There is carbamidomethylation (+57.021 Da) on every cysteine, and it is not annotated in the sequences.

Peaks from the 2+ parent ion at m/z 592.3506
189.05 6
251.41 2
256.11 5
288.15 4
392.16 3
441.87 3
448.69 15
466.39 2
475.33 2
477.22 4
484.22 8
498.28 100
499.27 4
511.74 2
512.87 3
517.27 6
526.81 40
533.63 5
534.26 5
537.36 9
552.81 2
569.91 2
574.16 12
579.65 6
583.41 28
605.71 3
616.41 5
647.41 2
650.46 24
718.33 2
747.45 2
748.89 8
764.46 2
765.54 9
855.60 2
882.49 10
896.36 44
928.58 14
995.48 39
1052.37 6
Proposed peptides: {"RVPLALDMVGL": "high, 99%"}
PTMs: none
Elemental formula: C53H94N14O14S
Theoretical neutral mass: 1182.6795 Da
Share of listed intensity explained: 79%
Cleavages seen: 8 of 10
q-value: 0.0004
Protein match: Cell division ATP-binding protein FtsE (ftsE, A0A1F2PG93)
Peptide ends: one end was not made by the enzyme
Assignments:
189.05 → y2
256.11 → b2
288.15 → y3
448.69 → b8++
466.39 → b4
498.28 → b9++
526.81 → b10++
534.26 → y5
537.36 → b5
583.41 → precursor-H2O++
647.41 → y6
650.46 → b6
718.33 → y7
747.45 → b7-H2O
765.54 → b7
896.36 → b8
928.58 → y9
995.48 → b9
1052.37 → b10

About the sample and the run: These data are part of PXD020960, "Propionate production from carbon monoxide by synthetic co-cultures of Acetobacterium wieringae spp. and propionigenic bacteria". Species in the dataset: Acetobacterium wieringae and Anaerotignum neopropionicum DSM 3847. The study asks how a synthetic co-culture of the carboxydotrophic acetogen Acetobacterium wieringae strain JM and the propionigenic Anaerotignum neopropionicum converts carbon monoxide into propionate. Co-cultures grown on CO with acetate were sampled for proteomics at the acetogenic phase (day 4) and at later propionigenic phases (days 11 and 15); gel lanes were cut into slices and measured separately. Protein digestion was performed with trypsin. Instrument: LTQ Orbitrap (fragmentation by CID). Fragment m/z values are accurate only to about 0.5.